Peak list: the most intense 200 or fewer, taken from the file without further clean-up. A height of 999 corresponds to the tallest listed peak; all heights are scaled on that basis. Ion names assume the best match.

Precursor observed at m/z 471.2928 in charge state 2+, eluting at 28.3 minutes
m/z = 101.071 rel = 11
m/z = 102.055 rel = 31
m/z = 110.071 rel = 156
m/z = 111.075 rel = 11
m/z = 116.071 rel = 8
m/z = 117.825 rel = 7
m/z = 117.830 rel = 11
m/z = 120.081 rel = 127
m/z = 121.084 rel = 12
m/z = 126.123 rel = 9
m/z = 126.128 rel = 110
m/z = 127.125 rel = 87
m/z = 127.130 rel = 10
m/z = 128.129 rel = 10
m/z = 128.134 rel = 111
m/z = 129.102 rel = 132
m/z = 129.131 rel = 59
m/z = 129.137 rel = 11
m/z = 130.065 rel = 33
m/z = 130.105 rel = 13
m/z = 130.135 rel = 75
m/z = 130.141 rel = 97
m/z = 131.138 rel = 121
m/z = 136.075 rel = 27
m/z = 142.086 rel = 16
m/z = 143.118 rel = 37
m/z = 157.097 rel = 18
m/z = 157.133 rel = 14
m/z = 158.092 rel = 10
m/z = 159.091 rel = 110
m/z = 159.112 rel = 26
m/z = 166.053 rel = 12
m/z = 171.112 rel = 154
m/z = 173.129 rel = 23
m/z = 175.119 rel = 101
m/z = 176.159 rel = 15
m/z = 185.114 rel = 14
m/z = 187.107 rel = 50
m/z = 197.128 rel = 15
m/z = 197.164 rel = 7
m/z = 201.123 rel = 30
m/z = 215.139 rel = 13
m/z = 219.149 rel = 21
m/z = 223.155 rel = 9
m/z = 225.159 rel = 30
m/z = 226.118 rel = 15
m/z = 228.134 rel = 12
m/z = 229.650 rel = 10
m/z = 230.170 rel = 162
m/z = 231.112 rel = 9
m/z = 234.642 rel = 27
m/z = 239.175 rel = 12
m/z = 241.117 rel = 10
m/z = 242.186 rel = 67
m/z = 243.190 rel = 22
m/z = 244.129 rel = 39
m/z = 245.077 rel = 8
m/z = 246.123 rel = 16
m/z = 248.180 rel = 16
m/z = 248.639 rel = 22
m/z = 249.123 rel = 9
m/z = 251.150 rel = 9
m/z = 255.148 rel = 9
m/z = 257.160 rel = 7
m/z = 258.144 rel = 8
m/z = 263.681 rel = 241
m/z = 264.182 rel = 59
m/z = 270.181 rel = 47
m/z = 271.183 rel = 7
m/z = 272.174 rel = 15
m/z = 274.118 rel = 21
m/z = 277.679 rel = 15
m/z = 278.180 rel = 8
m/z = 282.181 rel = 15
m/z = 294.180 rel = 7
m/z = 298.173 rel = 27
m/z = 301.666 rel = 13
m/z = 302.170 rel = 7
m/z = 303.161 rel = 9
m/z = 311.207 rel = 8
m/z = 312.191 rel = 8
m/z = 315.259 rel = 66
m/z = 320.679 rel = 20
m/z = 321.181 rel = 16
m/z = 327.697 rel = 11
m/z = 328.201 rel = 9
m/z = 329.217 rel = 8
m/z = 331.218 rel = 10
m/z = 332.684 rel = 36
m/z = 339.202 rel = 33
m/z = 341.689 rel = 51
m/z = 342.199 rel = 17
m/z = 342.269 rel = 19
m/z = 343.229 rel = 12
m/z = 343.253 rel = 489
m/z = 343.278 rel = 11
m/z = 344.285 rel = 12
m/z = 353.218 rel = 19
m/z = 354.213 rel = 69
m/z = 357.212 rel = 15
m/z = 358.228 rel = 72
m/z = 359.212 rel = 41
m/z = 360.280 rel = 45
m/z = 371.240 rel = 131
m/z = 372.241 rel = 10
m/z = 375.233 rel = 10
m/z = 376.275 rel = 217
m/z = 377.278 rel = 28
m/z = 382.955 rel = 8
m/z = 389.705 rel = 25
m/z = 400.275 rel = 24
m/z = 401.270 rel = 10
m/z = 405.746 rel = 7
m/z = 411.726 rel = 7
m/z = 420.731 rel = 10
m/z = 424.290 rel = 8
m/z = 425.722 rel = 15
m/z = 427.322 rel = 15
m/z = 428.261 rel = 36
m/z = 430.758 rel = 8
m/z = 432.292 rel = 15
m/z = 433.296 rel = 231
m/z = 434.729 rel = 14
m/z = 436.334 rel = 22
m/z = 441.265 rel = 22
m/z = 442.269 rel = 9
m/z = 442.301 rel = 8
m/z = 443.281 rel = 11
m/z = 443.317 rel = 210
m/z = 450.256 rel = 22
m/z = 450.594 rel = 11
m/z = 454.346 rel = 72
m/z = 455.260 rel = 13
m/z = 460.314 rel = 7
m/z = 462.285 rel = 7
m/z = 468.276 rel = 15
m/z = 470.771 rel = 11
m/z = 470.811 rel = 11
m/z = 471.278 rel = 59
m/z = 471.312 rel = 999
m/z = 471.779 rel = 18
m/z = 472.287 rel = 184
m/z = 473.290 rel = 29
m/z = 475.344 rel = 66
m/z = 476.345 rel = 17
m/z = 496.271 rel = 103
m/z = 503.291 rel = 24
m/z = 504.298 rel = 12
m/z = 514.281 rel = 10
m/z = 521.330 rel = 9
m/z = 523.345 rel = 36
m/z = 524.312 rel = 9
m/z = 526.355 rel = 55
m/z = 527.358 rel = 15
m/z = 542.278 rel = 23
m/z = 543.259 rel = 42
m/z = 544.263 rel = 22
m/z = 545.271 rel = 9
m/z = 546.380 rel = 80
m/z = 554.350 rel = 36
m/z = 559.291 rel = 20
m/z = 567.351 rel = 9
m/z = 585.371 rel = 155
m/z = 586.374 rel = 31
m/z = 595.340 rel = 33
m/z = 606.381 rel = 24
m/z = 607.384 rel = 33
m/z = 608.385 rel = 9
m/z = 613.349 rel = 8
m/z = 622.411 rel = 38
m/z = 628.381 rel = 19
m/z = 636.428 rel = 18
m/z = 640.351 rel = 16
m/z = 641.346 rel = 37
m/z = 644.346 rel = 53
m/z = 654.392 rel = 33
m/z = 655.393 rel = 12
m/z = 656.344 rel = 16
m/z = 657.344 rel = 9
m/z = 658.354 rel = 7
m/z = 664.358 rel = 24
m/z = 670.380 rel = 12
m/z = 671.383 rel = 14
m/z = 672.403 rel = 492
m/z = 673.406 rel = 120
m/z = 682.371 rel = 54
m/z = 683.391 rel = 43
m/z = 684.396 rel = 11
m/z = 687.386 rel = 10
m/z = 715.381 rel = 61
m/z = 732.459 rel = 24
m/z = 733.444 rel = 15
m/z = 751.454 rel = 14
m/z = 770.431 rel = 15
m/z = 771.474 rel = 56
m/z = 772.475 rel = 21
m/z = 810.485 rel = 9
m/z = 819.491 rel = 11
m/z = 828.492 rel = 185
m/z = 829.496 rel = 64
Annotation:
y1 +R: 175.119
y3 +PV: 371.240
y5 +LT: 585.371
y6 +S: 672.403
y7 +V: 771.474
y8 +G: 828.492
b2 +LG: 171.112
b3 +V: 270.181
b4 +S: 357.212
y1-NH3: 158.092
y2-NH3: 257.160
y3-NH3: 354.213
y4-NH3: 455.260
y4-NH3^2: 228.134
y6-H2O: 654.392
y6-H2O^2: 327.697
y8-H2O: 810.485
y8-H2O^2: 405.746
b4-H2O: 339.202
a2: 143.118
a3: 242.186
a4: 329.217
precursor-H2O^2: 462.285
internal GVS-H2O: 226.118
internal GVS: 244.129
internal LTP-H2O: 294.180
internal TPV: 298.173
internal SLT: 302.170
internal LTP: 312.191
reporter: 126.123
reporter: 126.128
reporter: 127.125
reporter: 127.130
reporter: 128.129
reporter: 128.134
reporter: 129.131
reporter: 129.137
reporter: 130.135
reporter: 130.141
reporter: 131.138
a3 13C: 243.190
b3 13C: 271.183
y6-H2O^2 13C: 328.201
y3 13C: 372.241
y5 13C: 586.374
y6-H2O 13C: 655.393
y6 13C: 673.406
y7 13C: 772.475
y8 13C: 829.496
Suggested sequence: LGVSLTPVR
Reliability: 0.99
Mods: none; Cleavages seen: 6 of 8; From protein: GntR family transcriptional regulator (DQK91_08835, A0A6P1ZLN7); Neutral mass: 940.571 Da

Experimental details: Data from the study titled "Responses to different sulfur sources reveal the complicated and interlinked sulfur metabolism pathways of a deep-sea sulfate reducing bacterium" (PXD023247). The sample analysed here came from Oceanidesulfovibrio marinus. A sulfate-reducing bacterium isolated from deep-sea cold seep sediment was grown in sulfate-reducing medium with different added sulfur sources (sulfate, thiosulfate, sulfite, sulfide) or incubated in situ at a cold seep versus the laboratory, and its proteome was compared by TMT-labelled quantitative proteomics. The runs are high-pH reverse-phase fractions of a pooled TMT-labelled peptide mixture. Sample conditions: run type: fraction series; strain: CS1; material: cells. Proteolysis: trypsin. Instrument = Q Exactive Plus; fragmentation = HCD.